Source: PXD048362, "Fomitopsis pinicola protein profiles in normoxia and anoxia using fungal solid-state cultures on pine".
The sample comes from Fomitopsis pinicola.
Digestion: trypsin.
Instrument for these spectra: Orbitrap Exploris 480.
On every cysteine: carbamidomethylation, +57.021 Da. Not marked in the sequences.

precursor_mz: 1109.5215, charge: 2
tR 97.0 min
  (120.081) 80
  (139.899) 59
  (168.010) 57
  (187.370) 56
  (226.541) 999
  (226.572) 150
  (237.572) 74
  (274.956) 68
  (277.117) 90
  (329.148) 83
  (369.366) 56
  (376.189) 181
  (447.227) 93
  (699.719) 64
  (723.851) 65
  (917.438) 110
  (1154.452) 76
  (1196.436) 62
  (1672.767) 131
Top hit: FEVAVPELPDHIDPASYMTS
P(correct): 0.60
Precursor neutral mass: 2217.028 Da
Ion assignments: 120.08 -> immonium F, 277.12 -> b2, 376.19 -> b3, 447.23 -> b4, 1672.77 -> y15